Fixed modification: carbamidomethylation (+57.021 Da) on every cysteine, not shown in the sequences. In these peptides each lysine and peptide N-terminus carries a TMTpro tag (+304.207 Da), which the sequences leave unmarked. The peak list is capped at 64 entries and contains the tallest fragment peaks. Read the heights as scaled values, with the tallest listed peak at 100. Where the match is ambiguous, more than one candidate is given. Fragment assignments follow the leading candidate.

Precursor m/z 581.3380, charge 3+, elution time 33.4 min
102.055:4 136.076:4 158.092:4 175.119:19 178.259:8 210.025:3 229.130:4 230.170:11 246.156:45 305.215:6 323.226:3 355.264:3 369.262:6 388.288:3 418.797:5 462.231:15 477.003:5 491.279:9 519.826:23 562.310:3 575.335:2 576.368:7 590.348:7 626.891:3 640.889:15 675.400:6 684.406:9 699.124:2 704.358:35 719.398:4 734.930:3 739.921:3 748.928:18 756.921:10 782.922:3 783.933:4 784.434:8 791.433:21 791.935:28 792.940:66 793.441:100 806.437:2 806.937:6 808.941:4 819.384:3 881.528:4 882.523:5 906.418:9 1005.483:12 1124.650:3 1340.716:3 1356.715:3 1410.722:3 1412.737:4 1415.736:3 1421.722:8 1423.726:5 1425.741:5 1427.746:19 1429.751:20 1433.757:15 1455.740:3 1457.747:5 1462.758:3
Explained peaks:
| m/z | ion |
|---|---|
| 246.16 | y2 |
| 704.36 | y6 |
| 519.83 | b4(2+) |
| 175.12 | y1 |
| 748.93 | b8(2+) |
| 462.23 | y4 |
| 640.89 | b6(2+) |
| 1005.48 | y9 |
| 906.42 | y8 |
| 684.41 | b7(2+) |
| 576.37 | b5(2+) |
| 369.26 | b1(2+) |
| 305.22 | whole tag |
| 675.40 | b7-H2O(2+) |
| 418.80 | b2(2+) |
| 158.09 | y1-NH3 |
| 229.13 | y2-NH3 |
| 102.06 | E immonium |
| 739.92 | b8-H2O(2+) |
| 819.38 | y7 |
| 575.34 | precursor-H2O(3+) |
Top candidate: KVSDLESEAR, probability 99%
Calculated mass: 1740.9867 Da | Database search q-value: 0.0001 | Taxon: Mus musculus | Observed mass: 1740.992 Da | Order not shown by the fragments: none

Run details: The sample derives from Mus musculus. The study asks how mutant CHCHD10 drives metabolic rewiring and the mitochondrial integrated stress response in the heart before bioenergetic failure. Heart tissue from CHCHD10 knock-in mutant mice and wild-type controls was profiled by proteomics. Experimental condition: material: heart. The proteins had been digested by trypsin. Fragmentation was carried out by HCD, with Orbitrap Fusion Lumos as the instrument.